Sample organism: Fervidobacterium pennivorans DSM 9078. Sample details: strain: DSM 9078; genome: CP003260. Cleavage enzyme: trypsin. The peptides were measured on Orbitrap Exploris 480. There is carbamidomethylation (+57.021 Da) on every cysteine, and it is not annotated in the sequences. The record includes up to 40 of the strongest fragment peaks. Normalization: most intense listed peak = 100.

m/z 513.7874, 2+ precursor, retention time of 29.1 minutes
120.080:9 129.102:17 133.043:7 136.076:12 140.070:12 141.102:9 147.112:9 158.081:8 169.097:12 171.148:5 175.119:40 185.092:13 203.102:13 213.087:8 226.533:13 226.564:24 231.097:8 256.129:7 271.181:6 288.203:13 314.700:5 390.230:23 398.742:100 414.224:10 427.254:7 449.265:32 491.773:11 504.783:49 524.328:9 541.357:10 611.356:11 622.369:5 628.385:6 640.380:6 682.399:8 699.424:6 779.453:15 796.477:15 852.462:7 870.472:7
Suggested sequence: ETPASPIRR - very high, 99%
Modifications: none
Precursor error: -1.5 ppm
Source protein: Aminotransferase (Ferpe_1560, H9UDN4)
Organism: Fervidobacterium pennivorans
Observed mass: 1025.560 Da
Specificity: one end was not made by the enzyme
Fragment annotation:
120.080 9 ?
129.102 17 ?
133.043 7 ?
136.076 12 ?
140.070 12 ?
141.102 9 PA-CO internal
147.112 9 ?
158.081 8 ?
169.097 12 PA internal
171.148 5 ?
175.119 40 y1
185.092 13 SP internal
203.102 13 a2
213.087 8 b2-H2O
226.533 13 ?
226.564 24 ?
231.097 8 b2
256.129 7 PAS internal
271.181 6 y4++
288.203 13 ?
314.700 5 y5++
390.230 23 y7-NH3++
398.742 100 y7++
414.224 10 ?
427.254 7 ?
449.265 32 y8++
491.773 11 ?
504.783 49 parent-H2O++
524.328 9 y4-NH3
541.357 10 y4
611.356 11 y5-NH3
622.369 5 PASPIR internal
628.385 6 y5
640.380 6 ?
682.399 8 y6-NH3
699.424 6 y6
779.453 15 y7-NH3
796.477 15 y7
852.462 7 b8
870.472 7 ?